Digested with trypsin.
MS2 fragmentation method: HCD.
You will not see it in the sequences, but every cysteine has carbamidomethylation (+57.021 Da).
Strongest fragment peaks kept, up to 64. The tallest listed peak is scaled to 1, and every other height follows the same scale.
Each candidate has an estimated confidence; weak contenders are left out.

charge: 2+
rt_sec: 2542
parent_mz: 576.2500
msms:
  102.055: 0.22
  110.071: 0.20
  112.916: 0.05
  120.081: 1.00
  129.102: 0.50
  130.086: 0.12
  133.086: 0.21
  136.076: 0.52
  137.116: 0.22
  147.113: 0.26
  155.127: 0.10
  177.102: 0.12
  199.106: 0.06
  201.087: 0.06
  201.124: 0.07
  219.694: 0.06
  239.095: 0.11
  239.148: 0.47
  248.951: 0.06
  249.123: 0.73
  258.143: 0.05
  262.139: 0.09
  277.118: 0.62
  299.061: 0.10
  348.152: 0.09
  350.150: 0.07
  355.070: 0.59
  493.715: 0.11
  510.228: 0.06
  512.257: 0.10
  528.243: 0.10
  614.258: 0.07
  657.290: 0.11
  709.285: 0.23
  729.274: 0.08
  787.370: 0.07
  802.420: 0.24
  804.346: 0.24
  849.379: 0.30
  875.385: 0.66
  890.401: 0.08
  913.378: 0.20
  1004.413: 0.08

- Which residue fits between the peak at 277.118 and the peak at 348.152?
  The residue mass of alanine (A) is 71.037, which matches the gap of 71.034.

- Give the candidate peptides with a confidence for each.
  FEAFEHEN(deam)K [probable]

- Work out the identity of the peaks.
  120.081 (immonium F) | 249.123 (a2) | 875.385 (y7) | 277.118 (b2) | 129.102 (y1-H2O) | 147.113 (y1) | 804.346 (y6) | 102.055 (immonium E) | 110.071 (immonium H) | 130.086 (y1-NH3) | 657.290 (y5) | 493.715 (y8-H2O++) | 528.243 (y4) | 262.139 (y2) | 348.152 (b3) | 1004.413 (y8) | 201.087 (int. EA) | 510.228 (y4-H2O)

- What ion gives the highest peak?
  At m/z 120.081: immonium F, corresponding to the immonium ion of phenylalanine.

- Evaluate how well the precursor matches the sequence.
  The calculated m/z equals 576.2538; accordingly, the error equals -6.6 ppm.